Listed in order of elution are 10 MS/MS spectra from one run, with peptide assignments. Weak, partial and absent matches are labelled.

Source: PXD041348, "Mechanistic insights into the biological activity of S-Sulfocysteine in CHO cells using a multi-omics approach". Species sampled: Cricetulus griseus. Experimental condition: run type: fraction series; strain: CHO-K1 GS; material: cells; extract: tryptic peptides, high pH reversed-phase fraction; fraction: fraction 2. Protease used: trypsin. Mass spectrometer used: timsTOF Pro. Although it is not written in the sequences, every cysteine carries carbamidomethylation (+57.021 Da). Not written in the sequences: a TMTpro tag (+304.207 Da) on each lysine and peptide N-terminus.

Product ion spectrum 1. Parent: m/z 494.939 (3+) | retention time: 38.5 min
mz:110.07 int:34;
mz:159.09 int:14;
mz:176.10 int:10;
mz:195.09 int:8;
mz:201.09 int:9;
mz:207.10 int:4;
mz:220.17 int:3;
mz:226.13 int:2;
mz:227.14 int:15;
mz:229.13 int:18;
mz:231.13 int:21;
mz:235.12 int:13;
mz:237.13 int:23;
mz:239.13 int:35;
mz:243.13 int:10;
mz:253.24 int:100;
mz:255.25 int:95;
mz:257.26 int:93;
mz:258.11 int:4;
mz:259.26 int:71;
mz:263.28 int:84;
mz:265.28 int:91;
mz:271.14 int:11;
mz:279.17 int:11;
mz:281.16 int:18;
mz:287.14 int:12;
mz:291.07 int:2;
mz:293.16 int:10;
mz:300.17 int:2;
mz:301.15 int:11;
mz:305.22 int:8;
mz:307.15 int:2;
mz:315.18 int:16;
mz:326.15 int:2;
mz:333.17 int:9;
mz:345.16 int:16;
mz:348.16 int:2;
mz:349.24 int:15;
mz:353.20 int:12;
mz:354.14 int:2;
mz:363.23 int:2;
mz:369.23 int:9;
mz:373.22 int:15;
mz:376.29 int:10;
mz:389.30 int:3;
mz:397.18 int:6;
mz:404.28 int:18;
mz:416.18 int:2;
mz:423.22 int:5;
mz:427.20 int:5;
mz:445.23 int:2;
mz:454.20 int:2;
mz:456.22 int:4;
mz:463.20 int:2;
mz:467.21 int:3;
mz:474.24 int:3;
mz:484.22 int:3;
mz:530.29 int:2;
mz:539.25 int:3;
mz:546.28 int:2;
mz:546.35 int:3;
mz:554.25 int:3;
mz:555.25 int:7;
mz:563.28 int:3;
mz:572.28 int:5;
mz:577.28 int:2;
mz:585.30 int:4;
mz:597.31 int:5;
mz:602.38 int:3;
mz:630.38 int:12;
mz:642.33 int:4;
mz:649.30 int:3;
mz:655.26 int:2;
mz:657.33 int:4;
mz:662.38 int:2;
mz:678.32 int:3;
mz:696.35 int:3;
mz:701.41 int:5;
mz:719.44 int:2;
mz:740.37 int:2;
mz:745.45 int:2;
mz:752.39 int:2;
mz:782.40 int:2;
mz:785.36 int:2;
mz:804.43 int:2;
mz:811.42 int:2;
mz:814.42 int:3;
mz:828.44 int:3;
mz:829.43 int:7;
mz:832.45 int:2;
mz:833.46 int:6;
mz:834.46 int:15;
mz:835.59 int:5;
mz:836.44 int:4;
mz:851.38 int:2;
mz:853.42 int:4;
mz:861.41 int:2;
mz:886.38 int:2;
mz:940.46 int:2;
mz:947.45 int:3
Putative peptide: VPEAGQSHTPR (prob. 90%)
PTMs: only the fixed ones; Elemental formula: C57[13C]7H104N18[15N]2O20
Peaks accounted for: 373.22 = y3; 597.31 = y5; 782.40 = y7; 853.42 = y8; 404.28 = b1; 630.38 = b3; 701.41 = b4; 376.29 = a1; 602.38 = a3; 110.07 = Imm-H; 305.22 = whole tag

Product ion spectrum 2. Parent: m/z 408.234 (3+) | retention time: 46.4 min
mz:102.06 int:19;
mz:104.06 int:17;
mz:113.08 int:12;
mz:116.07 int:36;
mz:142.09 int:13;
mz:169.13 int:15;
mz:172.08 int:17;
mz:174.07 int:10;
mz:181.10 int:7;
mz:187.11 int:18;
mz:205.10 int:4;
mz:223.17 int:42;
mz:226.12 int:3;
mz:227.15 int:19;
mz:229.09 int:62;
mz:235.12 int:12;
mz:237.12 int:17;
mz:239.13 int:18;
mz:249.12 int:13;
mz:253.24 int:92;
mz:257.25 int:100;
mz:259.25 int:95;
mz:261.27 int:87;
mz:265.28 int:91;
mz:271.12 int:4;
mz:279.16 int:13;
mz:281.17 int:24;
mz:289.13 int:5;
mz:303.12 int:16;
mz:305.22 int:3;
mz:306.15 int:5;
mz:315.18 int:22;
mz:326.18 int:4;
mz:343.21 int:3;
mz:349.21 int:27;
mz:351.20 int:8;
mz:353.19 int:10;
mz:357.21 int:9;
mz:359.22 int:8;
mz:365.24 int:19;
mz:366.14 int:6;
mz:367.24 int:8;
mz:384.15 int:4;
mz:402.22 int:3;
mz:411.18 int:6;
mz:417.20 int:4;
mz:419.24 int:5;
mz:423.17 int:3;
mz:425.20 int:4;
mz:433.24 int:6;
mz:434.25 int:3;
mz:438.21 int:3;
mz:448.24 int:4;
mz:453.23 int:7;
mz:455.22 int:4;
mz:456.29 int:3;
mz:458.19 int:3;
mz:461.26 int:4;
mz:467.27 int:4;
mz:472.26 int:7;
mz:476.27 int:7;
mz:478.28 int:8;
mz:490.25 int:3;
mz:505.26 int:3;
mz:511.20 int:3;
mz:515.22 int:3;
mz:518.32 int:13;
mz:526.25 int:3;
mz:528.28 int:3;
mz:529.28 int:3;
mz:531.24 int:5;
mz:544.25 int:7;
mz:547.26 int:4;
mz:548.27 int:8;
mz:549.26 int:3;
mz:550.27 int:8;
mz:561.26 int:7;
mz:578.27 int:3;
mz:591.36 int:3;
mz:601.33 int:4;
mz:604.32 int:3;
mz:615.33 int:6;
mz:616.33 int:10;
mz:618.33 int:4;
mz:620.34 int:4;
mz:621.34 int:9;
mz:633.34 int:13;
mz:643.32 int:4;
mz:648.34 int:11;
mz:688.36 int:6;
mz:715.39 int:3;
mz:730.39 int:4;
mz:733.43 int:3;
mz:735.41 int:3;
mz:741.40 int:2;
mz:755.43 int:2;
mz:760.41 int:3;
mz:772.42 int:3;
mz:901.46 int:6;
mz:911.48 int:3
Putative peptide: ERDVIMR (prob. 90%)
PTMs: only the fixed ones; Elemental formula: C45[13C]7H92N14[15N]2O15S
Peaks accounted for: 306.15 = y2; 419.24 = y3; 518.32 = y4; 633.34 = y5; 434.25 = b1; 353.19 = b3 2+; 289.13 = y2-NH3; 402.22 = y3-NH3; 615.33 = y5-H2O; 772.42 = y6-NH3; 688.36 = b3-NH3

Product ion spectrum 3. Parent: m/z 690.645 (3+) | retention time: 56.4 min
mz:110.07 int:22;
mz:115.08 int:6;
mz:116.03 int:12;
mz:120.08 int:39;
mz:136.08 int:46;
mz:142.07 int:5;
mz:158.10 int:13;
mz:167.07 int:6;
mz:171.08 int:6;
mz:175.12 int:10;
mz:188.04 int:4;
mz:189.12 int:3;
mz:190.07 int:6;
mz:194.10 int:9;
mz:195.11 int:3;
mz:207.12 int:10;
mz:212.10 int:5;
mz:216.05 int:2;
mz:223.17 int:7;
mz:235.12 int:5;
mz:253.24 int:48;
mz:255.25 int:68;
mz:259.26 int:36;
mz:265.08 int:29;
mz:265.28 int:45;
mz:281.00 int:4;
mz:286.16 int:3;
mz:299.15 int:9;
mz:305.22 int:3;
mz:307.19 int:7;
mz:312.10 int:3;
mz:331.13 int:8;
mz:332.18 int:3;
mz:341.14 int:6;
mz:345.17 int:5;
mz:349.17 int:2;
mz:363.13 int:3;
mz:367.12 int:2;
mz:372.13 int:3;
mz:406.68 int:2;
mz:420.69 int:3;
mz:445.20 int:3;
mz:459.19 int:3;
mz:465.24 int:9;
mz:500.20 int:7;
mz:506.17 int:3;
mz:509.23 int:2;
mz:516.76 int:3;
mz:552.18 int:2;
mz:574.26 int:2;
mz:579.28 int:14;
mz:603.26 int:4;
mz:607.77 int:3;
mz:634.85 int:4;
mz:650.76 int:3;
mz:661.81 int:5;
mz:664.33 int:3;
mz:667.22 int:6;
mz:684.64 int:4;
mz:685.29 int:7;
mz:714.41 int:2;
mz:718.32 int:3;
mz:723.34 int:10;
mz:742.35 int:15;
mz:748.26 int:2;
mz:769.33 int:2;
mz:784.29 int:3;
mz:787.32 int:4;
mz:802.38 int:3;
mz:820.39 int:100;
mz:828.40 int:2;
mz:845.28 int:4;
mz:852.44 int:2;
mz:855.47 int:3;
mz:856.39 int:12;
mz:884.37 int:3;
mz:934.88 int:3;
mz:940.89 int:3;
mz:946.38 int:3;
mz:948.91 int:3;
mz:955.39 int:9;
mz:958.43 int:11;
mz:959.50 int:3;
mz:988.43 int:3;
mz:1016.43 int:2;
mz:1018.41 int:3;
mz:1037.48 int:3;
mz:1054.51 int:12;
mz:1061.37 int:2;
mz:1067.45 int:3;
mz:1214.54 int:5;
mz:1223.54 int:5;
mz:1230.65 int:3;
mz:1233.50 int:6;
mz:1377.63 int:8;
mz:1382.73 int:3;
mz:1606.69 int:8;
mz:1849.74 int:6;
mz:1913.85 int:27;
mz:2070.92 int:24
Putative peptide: CNYNCPHPNEASFR (prob. 99%)
PTMs: only the fixed ones; Elemental formula: C81[13C]7H129N25[15N]2O27S2
Peaks accounted for: 175.12 = y1; 723.34 = y6; 820.39 = y7; 1054.51 = y9; 1214.54 = y10; 607.77 = y10 2+; 465.24 = b1; 579.28 = b2; 742.35 = b3; 856.39 = b4; 1016.43 = b5; 802.38 = y7-H2O; 1037.48 = y9-NH3; 1233.50 = b7-NH3; 787.32 = b10-NH3 2+; 684.64 = precursor-H2O 3+; 341.14 = int. PNE; 552.18 = int. NYNC; 110.07 = Imm-H; 120.08 = Imm-F; 136.08 = Imm-Y

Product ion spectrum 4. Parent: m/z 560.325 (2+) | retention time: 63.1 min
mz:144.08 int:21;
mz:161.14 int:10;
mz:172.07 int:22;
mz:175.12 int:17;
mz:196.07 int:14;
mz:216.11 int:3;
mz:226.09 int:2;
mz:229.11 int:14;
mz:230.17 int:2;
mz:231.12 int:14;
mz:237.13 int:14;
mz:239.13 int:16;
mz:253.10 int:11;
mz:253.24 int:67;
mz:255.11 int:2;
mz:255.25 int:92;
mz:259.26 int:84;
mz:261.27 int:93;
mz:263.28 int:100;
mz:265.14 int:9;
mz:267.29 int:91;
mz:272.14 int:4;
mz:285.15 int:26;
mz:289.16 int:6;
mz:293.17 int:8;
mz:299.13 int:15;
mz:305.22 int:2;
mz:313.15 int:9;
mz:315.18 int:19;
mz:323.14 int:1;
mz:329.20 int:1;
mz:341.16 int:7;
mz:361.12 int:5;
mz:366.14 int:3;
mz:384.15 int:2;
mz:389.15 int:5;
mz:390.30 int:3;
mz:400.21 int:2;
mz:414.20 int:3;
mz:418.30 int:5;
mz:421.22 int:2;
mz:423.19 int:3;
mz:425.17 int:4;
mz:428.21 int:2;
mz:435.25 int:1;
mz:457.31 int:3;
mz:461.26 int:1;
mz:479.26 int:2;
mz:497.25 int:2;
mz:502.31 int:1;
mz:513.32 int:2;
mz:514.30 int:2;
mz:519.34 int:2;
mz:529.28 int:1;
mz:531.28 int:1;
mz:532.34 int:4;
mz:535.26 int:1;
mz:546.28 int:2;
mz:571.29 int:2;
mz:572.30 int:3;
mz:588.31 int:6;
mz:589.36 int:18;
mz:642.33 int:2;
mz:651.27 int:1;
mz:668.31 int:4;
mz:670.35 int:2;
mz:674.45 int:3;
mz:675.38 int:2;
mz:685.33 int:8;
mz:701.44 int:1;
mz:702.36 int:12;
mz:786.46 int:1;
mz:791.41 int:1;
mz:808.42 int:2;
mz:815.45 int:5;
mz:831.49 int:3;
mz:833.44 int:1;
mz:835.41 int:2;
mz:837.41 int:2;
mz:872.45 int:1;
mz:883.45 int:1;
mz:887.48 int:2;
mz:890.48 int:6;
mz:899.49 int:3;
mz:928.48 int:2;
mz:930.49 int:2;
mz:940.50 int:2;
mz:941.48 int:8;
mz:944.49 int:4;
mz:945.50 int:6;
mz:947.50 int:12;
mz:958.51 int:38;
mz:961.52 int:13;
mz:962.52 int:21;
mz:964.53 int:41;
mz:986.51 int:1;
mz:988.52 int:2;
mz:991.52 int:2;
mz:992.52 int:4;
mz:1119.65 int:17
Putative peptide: INGLENR (prob. 90%)
PTMs: only the fixed ones; Elemental formula: C41[13C]7H83N13[15N]2O15
Peaks accounted for: 175.12 = y1; 289.16 = y2; 588.31 = y5; 702.36 = y6; 418.30 = b1; 532.34 = b2; 589.36 = b3; 831.49 = b5; 272.14 = y2-NH3; 571.29 = y5-NH3; 685.33 = y6-NH3; 390.30 = a1; 1119.65 = precursor; 305.22 = whole tag

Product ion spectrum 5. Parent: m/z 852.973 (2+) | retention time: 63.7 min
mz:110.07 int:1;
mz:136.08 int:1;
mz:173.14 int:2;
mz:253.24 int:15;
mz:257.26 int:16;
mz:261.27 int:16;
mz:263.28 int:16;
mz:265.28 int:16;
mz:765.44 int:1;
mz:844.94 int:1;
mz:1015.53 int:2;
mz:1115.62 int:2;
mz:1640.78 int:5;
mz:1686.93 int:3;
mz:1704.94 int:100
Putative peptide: ASGAVYSGEQK (prob. 60%)
Peaks accounted for: 765.44 = y4; 1015.53 = y6; 1704.94 = precursor; 136.08 = Imm-Y

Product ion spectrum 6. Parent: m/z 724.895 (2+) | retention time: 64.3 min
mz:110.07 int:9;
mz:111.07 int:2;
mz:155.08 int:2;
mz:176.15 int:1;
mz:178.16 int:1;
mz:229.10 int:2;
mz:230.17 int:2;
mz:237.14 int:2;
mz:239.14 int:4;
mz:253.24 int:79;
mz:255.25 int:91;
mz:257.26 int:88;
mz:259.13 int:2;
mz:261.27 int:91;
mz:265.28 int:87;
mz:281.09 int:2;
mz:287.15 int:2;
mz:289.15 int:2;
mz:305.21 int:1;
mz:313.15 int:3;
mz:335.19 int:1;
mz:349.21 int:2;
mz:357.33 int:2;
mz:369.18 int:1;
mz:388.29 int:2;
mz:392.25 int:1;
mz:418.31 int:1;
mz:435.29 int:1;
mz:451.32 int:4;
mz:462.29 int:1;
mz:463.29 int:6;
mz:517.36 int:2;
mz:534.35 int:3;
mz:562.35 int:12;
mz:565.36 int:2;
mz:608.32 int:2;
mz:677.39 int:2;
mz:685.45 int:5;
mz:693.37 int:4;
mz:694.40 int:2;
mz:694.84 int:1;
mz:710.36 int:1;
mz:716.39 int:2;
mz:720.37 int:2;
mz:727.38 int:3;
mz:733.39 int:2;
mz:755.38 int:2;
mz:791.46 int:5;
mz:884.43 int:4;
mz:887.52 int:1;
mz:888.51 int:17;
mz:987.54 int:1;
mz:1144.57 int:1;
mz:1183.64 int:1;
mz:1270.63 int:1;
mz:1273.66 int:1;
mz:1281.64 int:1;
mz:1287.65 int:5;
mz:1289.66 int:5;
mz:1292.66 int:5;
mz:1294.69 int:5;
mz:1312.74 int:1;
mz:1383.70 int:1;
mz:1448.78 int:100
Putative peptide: SSEFENK (prob. 90%)
PTMs: only the fixed ones; Elemental formula: C51[13C]14H103N11[15N]4O21
Peaks accounted for: 451.32 = y1; 565.36 = y2; 694.40 = y3; 392.25 = b1; 608.32 = b3; 755.38 = b4; 884.43 = b5; 1448.78 = precursor; 305.21 = whole tag

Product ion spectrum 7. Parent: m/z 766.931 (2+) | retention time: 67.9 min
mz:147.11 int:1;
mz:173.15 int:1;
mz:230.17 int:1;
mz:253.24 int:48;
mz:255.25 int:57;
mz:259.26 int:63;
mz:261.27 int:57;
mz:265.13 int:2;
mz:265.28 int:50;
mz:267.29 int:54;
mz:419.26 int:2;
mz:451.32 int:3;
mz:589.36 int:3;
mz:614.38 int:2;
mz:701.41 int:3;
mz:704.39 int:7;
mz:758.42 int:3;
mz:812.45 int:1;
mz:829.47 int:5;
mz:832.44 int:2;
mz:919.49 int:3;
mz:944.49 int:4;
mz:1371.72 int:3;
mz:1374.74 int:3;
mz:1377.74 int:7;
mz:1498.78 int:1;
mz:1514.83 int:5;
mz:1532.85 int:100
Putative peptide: NGIDQSYK (prob. 90%)
PTMs: only the fixed ones; Elemental formula: C55[13C]14H111N13[15N]4O21
Peaks accounted for: 451.32 = y1; 614.38 = y2; 701.41 = y3; 829.47 = y4; 944.49 = y5; 419.26 = b1; 589.36 = b3; 704.39 = b4; 832.44 = b5; 919.49 = b6; 812.45 = y4-NH3; 758.42 = precursor-NH3 2+; 1532.85 = precursor

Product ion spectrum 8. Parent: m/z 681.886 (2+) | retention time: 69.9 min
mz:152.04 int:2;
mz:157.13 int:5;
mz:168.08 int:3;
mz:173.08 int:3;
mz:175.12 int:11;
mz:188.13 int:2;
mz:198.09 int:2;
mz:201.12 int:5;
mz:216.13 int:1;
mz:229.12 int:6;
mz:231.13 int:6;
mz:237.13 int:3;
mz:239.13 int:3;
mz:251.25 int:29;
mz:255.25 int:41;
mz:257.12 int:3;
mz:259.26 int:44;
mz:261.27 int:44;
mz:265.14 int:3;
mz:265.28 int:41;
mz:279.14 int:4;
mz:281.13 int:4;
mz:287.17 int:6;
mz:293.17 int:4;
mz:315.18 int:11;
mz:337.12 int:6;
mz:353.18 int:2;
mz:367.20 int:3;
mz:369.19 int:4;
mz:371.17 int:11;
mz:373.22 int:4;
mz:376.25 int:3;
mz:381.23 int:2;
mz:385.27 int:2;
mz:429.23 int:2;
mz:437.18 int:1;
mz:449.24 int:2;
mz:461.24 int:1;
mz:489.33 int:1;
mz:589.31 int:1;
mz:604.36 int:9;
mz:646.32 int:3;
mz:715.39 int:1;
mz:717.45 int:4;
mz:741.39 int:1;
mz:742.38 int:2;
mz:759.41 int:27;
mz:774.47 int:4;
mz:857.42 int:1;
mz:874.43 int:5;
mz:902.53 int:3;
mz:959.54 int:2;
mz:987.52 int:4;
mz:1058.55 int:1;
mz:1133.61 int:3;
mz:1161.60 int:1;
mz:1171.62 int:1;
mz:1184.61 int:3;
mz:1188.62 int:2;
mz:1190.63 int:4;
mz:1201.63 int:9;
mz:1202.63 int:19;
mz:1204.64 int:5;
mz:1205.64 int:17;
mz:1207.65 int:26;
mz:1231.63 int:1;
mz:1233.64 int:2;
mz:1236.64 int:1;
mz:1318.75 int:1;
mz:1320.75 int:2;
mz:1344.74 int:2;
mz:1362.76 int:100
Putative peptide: AIDLGQGQTR (prob. 90%)
PTMs: only the fixed ones; Elemental formula: C51[13C]7H100N16[15N]2O19
Peaks accounted for: 175.12 = y1; 461.24 = y4; 589.31 = y5; 646.32 = y6; 759.41 = y7; 874.43 = y8; 987.52 = y9; 376.25 = b1; 489.33 = b2; 604.36 = b3; 717.45 = b4; 774.47 = b5; 902.53 = b6; 959.54 = b7; 741.39 = y7-H2O; 742.38 = y7-NH3; 1171.62 = b9-NH3; 1362.76 = precursor

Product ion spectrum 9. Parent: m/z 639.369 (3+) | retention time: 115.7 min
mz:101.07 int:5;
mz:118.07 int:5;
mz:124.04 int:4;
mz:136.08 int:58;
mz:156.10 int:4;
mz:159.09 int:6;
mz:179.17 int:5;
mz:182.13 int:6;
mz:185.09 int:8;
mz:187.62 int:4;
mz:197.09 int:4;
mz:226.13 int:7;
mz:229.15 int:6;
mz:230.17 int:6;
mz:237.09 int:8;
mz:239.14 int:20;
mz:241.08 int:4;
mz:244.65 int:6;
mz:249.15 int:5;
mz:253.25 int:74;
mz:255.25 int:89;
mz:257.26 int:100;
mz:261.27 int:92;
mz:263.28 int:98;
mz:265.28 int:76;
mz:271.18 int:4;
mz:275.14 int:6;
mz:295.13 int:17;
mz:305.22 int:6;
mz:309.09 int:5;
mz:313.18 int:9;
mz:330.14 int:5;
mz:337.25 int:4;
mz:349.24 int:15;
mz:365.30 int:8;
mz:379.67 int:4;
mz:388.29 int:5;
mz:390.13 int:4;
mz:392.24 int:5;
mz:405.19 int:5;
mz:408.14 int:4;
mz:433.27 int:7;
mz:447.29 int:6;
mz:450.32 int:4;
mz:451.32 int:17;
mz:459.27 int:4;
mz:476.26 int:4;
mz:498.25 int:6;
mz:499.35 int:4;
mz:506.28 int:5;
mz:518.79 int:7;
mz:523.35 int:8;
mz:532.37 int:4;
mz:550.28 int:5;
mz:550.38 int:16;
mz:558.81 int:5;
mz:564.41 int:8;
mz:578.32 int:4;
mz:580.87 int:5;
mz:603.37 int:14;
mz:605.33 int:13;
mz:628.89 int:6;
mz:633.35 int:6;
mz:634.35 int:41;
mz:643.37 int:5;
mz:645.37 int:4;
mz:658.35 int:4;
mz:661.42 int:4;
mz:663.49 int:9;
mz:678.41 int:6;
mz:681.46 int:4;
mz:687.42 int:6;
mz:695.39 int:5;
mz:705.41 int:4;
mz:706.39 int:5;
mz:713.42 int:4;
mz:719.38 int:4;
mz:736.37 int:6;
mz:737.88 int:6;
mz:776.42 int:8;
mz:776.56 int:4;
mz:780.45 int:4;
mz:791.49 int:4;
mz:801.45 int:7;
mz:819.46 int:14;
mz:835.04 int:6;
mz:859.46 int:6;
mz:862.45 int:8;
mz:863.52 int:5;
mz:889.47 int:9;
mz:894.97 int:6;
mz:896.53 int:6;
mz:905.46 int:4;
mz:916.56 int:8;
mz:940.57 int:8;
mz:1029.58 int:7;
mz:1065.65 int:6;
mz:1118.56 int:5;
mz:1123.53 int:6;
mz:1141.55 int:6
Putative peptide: SNQVEYDLIVK (prob. 90%)
PTMs: only the fixed ones; Elemental formula: C74[13C]14H144N16[15N]4O26
Peaks accounted for: 451.32 = y1; 550.38 = y2; 776.56 = y4; 392.24 = b1; 506.28 = b2; 634.35 = b3; 862.45 = b5; 1123.53 = b7-NH3; 101.07 = Imm-Q; 136.08 = Imm-Y

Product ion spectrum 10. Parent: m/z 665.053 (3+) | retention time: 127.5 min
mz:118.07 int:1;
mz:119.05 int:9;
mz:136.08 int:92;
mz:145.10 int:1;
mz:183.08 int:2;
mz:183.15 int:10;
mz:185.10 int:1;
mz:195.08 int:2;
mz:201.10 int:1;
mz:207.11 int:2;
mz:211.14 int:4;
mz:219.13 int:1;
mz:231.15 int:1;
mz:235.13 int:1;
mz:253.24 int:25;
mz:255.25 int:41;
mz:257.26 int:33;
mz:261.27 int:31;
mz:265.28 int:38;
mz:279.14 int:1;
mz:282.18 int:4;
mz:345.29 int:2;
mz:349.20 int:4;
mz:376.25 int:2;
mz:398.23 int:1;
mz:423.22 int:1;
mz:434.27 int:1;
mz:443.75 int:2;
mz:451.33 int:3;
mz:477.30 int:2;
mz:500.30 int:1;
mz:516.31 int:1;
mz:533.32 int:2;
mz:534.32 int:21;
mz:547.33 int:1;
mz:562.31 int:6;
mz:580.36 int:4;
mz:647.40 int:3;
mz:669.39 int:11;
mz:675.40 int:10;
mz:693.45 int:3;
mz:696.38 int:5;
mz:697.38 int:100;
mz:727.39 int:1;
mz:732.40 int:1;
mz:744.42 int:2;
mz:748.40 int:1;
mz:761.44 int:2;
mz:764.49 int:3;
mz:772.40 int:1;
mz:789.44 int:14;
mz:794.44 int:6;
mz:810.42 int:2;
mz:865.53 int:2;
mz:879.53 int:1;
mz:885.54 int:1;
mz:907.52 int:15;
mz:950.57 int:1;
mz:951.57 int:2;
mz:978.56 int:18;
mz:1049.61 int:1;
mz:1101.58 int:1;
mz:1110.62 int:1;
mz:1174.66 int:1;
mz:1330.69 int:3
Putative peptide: EQINPLETALEK (prob. 90%)
PTMs: only the fixed ones; Elemental formula: C76[13C]14H151N17[15N]4O28
Peaks accounted for: 451.33 = y1; 580.36 = y2; 693.45 = y3; 764.49 = y4; 865.53 = y5; 562.31 = b2; 675.40 = b3; 789.44 = b4; 1110.62 = b7-H2O; 534.32 = a2; 647.40 = a3